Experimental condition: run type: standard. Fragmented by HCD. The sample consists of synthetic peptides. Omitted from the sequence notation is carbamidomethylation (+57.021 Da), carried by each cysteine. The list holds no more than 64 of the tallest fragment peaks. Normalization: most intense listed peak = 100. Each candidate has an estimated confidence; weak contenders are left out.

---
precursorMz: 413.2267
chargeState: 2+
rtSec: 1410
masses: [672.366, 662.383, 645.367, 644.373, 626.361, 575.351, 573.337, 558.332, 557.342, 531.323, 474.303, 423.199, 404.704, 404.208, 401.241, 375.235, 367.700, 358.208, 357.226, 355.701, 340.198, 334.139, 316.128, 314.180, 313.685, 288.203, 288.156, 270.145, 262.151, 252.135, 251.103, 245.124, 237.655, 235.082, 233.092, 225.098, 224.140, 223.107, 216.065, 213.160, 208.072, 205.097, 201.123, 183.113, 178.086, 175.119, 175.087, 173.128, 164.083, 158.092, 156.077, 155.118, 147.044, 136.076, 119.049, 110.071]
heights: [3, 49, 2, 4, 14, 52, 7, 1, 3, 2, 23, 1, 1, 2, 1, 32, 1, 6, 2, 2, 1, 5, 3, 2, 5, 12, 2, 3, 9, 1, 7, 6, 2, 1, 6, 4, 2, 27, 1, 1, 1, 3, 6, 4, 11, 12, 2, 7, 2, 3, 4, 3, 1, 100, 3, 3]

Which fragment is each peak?
136.076 Y immonium
575.351 y5+
662.383 y6+
375.235 y3+
223.107 a2+
474.303 y4+
175.119 y1+
262.151 y2+
173.128 int(TV-CO)
251.103 b2+
233.092 b2-H2O+
245.124 y2-NH3+
201.123 int(TV)
358.208 y3-NH3+
334.139 b3-H2O+
644.373 y6-H2O+
183.113 int(TV-H2O)
158.092 y1-NH3+
270.145 int(STV-H2O)
557.342 y5-H2O+
288.156 int(STV)
237.655 y4++
357.226 y3-H2O+
401.241 int(STVL)
213.160 int(VL)

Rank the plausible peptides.
YSTVLSR (prob. 99%)

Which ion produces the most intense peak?
m/z 136.076 = Y immonium; the immonium ion of tyrosine.

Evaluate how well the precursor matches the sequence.
Expected m/z 413.2269; deviation -0.4 ppm.

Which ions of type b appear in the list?
b2.